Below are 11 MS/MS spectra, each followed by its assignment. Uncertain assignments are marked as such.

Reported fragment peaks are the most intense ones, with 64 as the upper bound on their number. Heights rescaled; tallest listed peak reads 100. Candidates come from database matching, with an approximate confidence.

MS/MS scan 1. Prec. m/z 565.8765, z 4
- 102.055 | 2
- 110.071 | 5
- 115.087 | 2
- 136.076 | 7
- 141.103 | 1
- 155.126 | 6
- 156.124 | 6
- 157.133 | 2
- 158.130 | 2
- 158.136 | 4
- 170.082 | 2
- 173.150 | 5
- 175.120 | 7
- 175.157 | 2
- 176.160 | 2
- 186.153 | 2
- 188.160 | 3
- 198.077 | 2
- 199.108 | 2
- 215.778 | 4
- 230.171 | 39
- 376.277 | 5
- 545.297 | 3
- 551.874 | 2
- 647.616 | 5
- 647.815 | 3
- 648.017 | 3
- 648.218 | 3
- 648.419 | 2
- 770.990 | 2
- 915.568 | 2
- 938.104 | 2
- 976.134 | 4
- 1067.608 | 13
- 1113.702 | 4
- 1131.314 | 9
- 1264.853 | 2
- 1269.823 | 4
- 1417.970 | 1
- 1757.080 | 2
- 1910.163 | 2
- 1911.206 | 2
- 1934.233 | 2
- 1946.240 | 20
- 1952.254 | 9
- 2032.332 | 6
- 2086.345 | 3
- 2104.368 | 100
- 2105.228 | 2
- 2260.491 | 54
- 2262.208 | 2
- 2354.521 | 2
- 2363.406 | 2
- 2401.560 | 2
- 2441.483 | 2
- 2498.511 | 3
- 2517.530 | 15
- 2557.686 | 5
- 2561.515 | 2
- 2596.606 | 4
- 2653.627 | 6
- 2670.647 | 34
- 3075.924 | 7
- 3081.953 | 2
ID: none found

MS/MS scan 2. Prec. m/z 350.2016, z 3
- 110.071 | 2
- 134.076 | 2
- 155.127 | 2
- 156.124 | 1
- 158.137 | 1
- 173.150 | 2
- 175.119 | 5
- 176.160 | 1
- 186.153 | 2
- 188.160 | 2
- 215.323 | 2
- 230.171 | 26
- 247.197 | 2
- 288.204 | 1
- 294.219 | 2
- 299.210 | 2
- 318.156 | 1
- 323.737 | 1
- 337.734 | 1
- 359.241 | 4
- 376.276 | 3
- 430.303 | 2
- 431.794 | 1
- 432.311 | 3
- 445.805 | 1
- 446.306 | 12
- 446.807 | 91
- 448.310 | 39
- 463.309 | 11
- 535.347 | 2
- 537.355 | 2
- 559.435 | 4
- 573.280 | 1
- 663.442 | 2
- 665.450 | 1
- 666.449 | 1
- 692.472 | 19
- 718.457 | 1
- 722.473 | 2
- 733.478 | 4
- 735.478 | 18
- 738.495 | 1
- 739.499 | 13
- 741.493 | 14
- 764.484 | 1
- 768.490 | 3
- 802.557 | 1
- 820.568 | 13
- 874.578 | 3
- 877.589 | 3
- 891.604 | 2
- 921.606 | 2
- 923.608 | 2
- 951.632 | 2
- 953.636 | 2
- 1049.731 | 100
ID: unknown

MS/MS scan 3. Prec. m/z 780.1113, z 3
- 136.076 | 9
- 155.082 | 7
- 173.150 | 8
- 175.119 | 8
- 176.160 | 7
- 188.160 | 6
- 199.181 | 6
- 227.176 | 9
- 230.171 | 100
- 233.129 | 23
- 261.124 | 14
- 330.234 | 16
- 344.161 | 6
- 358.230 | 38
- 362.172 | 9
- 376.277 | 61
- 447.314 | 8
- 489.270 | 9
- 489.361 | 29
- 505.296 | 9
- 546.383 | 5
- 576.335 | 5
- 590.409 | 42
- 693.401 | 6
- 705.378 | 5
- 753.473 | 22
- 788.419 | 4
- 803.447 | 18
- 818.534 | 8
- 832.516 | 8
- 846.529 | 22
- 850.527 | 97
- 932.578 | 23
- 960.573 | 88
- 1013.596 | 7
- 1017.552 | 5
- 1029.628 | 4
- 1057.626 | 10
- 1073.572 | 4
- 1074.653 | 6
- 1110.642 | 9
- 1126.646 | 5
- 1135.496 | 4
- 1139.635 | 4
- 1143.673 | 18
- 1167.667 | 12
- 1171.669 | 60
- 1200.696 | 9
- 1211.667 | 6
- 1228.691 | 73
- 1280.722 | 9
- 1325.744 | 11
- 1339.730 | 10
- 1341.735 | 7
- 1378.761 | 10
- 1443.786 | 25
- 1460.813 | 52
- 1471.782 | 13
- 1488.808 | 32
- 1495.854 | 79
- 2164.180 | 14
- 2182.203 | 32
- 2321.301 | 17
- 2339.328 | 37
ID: unknown

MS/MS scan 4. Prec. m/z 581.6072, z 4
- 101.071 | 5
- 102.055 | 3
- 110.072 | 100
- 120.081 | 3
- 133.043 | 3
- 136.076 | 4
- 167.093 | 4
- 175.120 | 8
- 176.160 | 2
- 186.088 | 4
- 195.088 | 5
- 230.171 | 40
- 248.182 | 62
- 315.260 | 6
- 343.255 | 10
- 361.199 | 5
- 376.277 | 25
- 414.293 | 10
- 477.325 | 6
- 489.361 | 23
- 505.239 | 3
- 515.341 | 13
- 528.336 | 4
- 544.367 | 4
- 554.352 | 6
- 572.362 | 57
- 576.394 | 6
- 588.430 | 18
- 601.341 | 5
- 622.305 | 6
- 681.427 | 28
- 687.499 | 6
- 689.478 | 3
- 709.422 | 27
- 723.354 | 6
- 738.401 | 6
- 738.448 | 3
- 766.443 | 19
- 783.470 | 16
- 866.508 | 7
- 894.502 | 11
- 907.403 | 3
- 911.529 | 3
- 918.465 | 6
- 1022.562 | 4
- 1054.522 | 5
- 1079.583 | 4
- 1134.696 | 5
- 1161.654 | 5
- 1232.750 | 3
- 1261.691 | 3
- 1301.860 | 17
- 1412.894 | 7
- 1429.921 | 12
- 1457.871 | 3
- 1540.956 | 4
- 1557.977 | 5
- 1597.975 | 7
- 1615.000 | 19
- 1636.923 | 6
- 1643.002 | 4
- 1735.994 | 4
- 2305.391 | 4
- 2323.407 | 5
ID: none found

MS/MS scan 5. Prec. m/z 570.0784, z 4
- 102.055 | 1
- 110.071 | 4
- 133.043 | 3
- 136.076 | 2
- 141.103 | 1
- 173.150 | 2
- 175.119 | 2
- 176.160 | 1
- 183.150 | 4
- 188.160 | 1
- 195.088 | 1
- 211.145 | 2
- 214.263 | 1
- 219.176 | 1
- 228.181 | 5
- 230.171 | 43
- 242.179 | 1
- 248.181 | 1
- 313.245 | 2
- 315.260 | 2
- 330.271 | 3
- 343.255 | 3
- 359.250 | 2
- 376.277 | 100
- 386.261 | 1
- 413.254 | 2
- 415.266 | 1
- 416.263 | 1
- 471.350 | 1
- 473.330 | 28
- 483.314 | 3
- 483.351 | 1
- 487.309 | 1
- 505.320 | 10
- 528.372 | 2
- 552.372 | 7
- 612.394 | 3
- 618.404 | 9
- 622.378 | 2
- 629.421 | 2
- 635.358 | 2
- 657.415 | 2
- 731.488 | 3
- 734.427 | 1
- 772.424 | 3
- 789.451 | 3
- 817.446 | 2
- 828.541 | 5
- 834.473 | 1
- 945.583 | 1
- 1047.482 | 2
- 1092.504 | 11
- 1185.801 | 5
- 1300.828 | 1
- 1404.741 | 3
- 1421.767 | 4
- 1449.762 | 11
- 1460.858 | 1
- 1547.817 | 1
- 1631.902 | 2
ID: unknown

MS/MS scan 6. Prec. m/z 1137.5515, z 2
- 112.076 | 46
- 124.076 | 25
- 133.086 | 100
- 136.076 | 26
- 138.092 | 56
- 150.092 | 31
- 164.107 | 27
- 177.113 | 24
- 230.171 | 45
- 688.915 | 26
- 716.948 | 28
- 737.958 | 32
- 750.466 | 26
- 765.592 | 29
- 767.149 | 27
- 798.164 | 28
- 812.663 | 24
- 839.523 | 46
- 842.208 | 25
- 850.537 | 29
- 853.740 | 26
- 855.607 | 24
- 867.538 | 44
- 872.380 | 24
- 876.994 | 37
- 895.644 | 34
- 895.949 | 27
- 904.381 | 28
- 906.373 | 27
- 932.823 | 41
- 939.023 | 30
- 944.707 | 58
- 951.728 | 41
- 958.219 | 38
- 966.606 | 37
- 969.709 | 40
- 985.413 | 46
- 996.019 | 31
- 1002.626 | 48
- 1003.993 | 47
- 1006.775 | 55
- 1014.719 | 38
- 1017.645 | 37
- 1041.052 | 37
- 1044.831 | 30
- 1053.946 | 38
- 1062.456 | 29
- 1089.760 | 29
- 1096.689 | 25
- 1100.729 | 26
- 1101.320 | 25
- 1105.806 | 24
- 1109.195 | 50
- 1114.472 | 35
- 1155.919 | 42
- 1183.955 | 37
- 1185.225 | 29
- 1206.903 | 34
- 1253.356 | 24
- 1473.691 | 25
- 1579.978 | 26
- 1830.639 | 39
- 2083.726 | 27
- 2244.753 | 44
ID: not identified

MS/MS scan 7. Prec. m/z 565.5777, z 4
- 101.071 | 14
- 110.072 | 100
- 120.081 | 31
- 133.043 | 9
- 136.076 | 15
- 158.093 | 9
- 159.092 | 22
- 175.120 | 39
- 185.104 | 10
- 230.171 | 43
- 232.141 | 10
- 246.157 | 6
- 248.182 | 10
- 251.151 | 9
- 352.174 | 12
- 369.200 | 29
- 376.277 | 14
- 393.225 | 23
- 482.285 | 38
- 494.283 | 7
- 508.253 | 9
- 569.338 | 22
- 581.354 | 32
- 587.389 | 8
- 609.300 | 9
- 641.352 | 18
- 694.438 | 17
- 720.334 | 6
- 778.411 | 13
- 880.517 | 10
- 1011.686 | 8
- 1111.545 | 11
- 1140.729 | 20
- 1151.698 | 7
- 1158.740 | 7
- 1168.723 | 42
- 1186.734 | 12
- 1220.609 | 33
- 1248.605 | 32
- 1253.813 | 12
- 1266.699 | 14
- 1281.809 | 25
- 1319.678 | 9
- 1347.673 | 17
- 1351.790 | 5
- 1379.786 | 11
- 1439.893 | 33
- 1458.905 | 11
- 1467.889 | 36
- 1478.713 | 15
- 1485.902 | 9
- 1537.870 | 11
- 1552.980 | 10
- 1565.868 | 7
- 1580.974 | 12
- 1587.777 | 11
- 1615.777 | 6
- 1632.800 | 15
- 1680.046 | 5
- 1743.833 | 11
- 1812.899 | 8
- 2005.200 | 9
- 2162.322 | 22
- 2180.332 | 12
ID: not identified

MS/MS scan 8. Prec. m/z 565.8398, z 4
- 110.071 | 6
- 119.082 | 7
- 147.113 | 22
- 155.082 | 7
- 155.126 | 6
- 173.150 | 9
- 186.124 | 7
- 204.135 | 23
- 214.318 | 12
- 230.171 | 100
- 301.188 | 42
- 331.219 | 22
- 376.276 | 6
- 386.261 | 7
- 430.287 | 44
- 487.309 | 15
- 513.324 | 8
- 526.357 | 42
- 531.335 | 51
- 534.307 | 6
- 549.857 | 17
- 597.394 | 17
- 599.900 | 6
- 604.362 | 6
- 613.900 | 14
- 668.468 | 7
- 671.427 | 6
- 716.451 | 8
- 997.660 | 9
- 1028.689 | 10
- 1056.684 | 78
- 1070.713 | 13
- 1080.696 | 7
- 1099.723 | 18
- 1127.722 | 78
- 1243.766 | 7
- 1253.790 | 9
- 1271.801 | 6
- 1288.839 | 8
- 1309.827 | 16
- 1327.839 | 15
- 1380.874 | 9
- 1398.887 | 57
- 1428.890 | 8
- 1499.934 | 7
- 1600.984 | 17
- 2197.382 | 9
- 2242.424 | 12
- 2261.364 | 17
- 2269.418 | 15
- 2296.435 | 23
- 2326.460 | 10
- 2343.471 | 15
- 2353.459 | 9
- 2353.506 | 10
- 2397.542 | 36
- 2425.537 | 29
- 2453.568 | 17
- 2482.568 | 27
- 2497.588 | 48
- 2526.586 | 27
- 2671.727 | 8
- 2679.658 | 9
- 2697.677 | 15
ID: unidentified

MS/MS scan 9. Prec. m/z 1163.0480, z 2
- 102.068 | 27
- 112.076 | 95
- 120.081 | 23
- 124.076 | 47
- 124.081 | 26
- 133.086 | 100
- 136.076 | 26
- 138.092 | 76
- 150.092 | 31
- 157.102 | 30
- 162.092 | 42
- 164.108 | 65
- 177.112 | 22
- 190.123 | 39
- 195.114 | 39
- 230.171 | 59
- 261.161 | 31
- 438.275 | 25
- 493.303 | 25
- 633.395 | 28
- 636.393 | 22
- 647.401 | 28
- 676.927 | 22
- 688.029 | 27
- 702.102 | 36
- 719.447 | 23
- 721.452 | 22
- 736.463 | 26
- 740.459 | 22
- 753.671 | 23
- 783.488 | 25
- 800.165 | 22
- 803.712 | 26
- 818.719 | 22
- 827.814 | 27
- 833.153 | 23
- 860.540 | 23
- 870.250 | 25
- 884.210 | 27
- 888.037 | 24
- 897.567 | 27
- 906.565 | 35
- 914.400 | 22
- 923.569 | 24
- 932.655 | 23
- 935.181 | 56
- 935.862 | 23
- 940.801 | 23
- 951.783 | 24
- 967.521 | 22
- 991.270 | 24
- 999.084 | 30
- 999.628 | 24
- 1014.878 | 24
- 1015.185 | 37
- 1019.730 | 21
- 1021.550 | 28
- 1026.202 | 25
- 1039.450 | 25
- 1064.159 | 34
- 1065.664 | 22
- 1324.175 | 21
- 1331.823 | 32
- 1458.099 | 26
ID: unassigned

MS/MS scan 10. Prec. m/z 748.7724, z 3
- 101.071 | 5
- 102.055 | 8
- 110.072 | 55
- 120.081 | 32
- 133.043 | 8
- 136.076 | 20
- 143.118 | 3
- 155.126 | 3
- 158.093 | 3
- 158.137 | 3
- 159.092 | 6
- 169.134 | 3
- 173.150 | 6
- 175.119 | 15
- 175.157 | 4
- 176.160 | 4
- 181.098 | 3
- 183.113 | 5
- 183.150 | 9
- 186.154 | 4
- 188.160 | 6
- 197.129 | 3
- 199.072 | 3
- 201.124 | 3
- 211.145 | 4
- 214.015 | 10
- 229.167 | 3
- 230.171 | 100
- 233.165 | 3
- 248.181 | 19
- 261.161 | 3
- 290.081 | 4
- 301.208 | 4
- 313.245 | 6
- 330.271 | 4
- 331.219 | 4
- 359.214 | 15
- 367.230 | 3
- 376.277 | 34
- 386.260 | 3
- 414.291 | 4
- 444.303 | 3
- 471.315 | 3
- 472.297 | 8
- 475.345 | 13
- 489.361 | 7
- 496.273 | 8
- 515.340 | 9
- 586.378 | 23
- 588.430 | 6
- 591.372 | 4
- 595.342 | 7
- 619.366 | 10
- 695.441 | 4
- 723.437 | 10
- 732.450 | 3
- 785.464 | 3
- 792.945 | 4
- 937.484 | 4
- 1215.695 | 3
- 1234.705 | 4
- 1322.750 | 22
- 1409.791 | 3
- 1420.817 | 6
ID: (tmt)-ALTAHLPLGQEVNLAQLAR
Probability correct: 0.75
Other possibilities: none
What each peak is: 101.071 -> immonium Q, 102.055 -> immonium E, 110.072 -> immonium H, 158.093 -> y1-NH3, 175.119 -> y1, 230.171 -> whole tag, 301.208 -> b1, 414.291 -> b2, 515.340 -> b3, 586.378 -> b4, 695.441 -> a5, 723.437 -> b5, 785.464 -> y7

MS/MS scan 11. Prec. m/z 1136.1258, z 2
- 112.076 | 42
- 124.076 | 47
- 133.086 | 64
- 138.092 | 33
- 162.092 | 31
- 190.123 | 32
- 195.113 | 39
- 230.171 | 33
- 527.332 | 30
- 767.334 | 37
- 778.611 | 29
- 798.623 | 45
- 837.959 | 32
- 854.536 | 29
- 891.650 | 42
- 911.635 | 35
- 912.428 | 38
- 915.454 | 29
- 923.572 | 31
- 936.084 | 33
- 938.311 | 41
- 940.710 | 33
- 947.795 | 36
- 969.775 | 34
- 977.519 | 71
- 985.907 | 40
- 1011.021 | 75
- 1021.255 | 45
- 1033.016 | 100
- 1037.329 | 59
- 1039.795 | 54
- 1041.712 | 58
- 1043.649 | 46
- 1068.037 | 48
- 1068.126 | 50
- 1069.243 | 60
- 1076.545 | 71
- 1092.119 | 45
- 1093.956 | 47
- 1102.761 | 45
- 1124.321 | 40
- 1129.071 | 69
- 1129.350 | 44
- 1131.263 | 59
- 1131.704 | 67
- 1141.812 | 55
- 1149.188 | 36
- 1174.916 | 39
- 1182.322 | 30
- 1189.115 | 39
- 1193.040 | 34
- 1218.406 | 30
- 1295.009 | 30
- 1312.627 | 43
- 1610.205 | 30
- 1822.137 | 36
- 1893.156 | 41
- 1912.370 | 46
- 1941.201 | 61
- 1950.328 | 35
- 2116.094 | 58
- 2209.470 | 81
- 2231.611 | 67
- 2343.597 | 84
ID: unidentified

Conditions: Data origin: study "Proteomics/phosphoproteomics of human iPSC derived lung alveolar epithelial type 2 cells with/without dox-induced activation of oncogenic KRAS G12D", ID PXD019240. This sample is of Homo sapiens origin. Cleaved with trypsin. These spectra were measured on Q Exactive HF-X. These are deconvoluted peaks, so an ion of higher charge, the precursor included, can appear at its 1+ m/z.